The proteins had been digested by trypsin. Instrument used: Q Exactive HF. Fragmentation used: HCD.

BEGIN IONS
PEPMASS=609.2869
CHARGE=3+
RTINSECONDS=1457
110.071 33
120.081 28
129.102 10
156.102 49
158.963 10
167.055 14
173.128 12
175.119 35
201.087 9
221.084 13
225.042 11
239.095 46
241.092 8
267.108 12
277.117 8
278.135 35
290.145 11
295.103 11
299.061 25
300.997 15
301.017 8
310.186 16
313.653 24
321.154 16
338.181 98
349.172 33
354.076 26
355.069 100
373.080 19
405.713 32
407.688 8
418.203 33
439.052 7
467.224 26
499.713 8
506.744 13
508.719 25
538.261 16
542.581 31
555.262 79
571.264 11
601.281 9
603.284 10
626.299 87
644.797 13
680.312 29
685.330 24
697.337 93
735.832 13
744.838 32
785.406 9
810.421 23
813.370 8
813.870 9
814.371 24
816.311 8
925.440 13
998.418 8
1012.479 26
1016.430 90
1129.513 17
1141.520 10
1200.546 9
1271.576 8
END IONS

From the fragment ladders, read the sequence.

The precursor sits at m/z 609.2869 with charge 3+, so the neutral mass is 1824.839 Da.

y series, reading in from the C-terminus, initial value water plus a proton (19.018):
y1 175.119: +156.101 = R
y2 290.145: +115.026 = D
y3 418.203: +128.058 = Q
y4 555.262: +137.059 = H
y5 626.299: +71.037 = A
y6 697.337: +71.038 = A
y7 810.421: +113.084 = L/I
y8 925.440: +115.019 = D
y9 1012.479: +87.039 = S
y10 1141.520: +129.041 = E
Mass difference, last y ion to MH+: 684.33 = an unassigned stretch

b series, N-terminal end first, starting from the mass of a proton (1.007):
b 338.181: +337.174 = an unassigned stretch
b 467.224: +129.043 = E
b 538.261: +71.037 = A
b 685.330: +147.069 = F
b 814.371: +129.041 = E
b 1016.430: +202.059 = perhaps A + M, or C + V, or D + S (order unknown)
b 1129.513: +113.083 = L/I
b 1200.546: +71.033 = A

Reading, N- to C-terminus: (337.174 Da)EAFESDLAAHQDR (unresolved stretches are given as masses). Read L as L or I.

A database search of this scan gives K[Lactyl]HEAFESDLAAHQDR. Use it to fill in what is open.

337.174 = K[Lactyl]H (calculated 337.175)
Whole peptide: calculated 1824.839 Da, measured 1824.839.

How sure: 0.90
What each peak is: 175.12 is y1 | 290.15 is y2 | 418.20 is y3 | 555.26 is y4 | 278.14 is y4^2 | 626.30 is y5 | 313.65 is y5^2 | 697.34 is y6 | 349.17 is y6^2 | 810.42 is y7 | 405.71 is y7^2 | 925.44 is y8 | 1012.48 is y9 | 506.74 is y9^2 | 1141.52 is y10 | 571.26 is y10^2 | 644.80 is y11^2 | 680.31 is y12^2 | 744.84 is y13^2 | 813.37 is y14^2 | 542.58 is y14^3 | 338.18 is b2 | 467.22 is b3 | 538.26 is b4 | 685.33 is b5 | 814.37 is b6 | 407.69 is b6^2 | 1016.43 is b8 | 508.72 is b8^2 | 1129.51 is b9 | 1200.55 is b10 | 735.83 is y13-H2O^2 | 321.15 is b2-NH3 | 998.42 is b8-H2O | 499.71 is b8-H2O^2 | 173.13 is a1 | 310.19 is a2 | 603.28 is parent-H2O^3 | 201.09 is int. EA | 267.11 is int. HE | 277.12 is int. FE | 110.07 is imm H | 120.08 is imm F | 813.87 is y14^2+i